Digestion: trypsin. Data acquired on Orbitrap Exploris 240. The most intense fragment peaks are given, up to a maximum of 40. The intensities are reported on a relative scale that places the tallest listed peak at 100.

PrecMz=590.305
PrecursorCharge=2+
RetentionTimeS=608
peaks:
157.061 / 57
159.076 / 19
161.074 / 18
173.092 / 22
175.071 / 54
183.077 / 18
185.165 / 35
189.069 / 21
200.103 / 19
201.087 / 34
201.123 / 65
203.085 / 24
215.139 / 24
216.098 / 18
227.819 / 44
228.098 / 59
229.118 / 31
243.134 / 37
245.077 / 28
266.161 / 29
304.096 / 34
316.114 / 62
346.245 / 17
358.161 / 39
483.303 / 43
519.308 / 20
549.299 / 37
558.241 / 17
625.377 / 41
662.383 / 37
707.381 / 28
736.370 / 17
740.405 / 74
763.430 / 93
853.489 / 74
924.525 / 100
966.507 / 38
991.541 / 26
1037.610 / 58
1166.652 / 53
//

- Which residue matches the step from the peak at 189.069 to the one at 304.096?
  For a gap of 115.027, the match is aspartate (D), with residue mass 115.027.

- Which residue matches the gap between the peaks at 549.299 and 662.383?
  The gap amounts to 113.084; the matching residue is leucine or isoleucine (L/I) at residue mass 113.084.

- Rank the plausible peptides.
  * GMDITITTTAR (0.99)

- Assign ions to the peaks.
  161.074: a2+ | 189.069: b2+ | 304.096: b3+ | 549.299: y5+ | 662.383: y6+ | 763.430: y7+ | 991.541: y9+

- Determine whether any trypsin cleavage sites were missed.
  Missed sites: 0.